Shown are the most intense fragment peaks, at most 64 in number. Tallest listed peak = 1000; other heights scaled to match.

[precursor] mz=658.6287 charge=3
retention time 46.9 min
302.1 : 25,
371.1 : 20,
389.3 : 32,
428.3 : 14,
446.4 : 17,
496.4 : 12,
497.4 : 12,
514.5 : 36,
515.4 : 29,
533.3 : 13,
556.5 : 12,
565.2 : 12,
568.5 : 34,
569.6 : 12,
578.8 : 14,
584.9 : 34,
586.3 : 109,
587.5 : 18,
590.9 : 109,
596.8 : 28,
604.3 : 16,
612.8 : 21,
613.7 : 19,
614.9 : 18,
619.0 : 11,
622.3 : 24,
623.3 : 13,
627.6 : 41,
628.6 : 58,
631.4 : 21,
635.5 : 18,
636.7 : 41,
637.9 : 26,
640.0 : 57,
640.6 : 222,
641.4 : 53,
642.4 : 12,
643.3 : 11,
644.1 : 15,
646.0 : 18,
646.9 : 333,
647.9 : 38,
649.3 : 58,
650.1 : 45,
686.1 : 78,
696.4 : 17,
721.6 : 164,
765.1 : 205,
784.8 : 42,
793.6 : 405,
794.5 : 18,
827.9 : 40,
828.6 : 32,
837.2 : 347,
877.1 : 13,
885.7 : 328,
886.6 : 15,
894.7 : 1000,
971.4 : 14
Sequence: GEDSGSADVQSVQDHESVK
Confidence: 0.99
Mods: none | Formula: C78H124N24O36 | Calculated monoisotopic mass: 1972.8610 Da | Precursor mass error: +1.7 ppm | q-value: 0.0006 | Protein: Cell wall assembly regulator SMI1 (SMI1, P32566) | Organism: Saccharomyces cerevisiae | Neutral mass: 1972.864 Da | Stretches of unproven order: G1-E2, V9-K19
Ions assigned:
ion	m/z
y11++	628.6
y12++ +D	686.1
y13++ +A	721.6
y14++ +S	765.1
y15++ +G	793.6
y16++ +S	837.2
y17++ +D	894.7
b3 +GED	302.1
b4 +S	389.3
y17-H2O+++	590.9
b7-H2O	586.3
b7-H2O isotope	587.5

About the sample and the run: The biological material was derived from Saccharomyces cerevisiae. Recorded for this sample: run type: fraction series; material: daughter cells; time: one synchronized cell cycle from virgin G1 cells; fraction: 2. Proteins were proteolysed with trypsin. The measurements were made on LTQ Orbitrap. Fragment m/z values are accurate only to about 0.5.